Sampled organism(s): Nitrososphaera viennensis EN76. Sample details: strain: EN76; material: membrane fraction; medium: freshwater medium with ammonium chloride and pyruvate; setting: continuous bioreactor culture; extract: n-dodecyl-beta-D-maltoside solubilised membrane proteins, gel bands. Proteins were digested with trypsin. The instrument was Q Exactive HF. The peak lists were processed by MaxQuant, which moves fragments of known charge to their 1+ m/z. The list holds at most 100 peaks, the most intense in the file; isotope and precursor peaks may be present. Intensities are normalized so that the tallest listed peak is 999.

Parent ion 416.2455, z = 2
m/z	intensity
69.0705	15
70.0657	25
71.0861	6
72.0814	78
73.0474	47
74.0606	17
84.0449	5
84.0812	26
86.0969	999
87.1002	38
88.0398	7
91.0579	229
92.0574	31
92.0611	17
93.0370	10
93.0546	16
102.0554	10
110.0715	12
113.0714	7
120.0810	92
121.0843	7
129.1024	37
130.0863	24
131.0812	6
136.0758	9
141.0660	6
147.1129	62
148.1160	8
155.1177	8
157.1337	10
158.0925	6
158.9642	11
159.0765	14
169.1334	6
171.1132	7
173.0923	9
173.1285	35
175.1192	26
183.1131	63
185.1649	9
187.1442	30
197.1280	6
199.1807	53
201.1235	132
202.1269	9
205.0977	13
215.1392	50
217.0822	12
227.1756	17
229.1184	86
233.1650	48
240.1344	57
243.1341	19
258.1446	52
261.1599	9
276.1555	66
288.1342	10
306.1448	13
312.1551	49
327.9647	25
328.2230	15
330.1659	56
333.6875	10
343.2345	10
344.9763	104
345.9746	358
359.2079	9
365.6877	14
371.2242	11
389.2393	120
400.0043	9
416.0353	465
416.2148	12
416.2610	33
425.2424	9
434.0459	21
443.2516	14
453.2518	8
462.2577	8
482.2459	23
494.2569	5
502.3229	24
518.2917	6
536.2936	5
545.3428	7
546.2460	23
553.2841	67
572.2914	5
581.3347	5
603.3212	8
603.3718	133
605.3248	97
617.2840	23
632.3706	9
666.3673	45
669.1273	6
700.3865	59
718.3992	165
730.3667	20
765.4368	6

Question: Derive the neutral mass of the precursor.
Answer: Taking the proton mass 1.00728 off the m/z and then multiplying by 2 gives 830.476 Da.

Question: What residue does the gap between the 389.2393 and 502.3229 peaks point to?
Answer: The gap equals 113.0836 and corresponds to leucine or isoleucine (L/I), which has a residue mass of 113.0841.

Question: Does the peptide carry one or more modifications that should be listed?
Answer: Negative.

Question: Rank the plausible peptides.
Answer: LDTILEK, probability 95%

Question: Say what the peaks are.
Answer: 147.1129 is y1; 276.1555 is y2; 389.2393 is y3; 502.3229 is y4; 603.3718 is y5; 718.3992 is y6; 229.1184 is b2; 330.1659 is b3; 443.2516 is b4; 129.1024 is y1-H2O; 130.0863 is y1-NH3; 258.1446 is y2-H2O; 700.3865 is y6-H2O; 312.1551 is b3-H2O; 425.2424 is b4-H2O; 201.1235 is a2; 187.1442 is internal-TI-CO; 197.1280 is internal-TI-H2O; 199.1807 is internal-IL-CO; 215.1392 is internal-TI; 217.0822 is internal-DT; 227.1756 is internal-IL; 243.1341 is internal-LE; 328.2230 is internal-TIL; 74.0606 is imm T; 84.0449 is imm E-H2O; 84.0812 is imm K-NH3; 86.0969 is imm L/I; 88.0398 is imm D; 102.0554 is imm E; 87.1002 is imm L/I 13C; 148.1160 is y1 13C; 202.1269 is a2 13C

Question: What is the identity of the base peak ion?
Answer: The identity of the m/z 86.0969 peak is imm L/I: the immonium ion of leucine or isoleucine.

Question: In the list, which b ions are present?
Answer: b2, b3 and b4.

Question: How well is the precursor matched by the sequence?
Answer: The calculated value is m/z 416.2447, and the resulting error is +1.8 ppm.

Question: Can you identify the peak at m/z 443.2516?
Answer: The m/z 443.2516 peak is b4, meaning the first 4 residues (LDTI), charge 1+.